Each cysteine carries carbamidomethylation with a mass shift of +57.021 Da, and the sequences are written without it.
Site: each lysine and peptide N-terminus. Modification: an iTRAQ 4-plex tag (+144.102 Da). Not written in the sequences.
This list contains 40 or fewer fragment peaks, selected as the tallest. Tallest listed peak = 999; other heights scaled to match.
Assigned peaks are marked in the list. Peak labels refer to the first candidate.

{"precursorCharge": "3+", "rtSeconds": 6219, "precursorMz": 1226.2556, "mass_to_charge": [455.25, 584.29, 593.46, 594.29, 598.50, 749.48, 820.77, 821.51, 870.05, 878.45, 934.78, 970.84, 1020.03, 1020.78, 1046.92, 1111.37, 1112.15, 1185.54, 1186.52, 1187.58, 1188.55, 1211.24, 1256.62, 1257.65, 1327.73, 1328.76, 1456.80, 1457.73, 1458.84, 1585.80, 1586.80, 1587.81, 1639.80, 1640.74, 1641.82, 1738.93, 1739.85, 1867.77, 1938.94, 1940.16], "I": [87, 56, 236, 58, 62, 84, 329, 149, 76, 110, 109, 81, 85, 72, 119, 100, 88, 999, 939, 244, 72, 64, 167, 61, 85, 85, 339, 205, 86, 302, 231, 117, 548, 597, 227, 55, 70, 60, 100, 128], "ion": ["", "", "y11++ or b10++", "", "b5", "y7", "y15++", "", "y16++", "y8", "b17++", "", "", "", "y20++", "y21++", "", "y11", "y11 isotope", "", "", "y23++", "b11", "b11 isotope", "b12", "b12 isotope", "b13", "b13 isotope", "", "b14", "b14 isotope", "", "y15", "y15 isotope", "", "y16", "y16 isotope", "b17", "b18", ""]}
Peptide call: LGLGIDEDEVAAEEPNAAVPDEIPPLEGDEDASR, 90%
Modified residues: only the fixed ones | Matched intensity: 80% | Bond coverage: 11 of 33 | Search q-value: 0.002 | From protein: Heat shock protein HSP 90-beta (HSP90AB1, P08238) | Species: Homo sapiens | Order not shown by the fragments: L1-I5, D6-A11, P15-A17, P20-I23, P24-L26, G28-R34

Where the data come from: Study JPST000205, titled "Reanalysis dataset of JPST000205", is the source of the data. The sample was sourced from Homo sapiens. Quantitative proteomics comparing a metastatic clone of the colorectal cancer cell line HCT116 with its non-metastatic parent clone. Samples were iTRAQ 4-plex labelled (metastatic: 116/117. Conditions of this sample: strain: HCT116; material: cells; health: colorectal cancer; itraq mix: metastatic clone (116, 117) vs non-metastatic parent clone (114, 115). Proteolysis was carried out with trypsin. These spectra were measured on LTQ Orbitrap Velos. The fragment scans are low resolution (about ±0.5 m/z).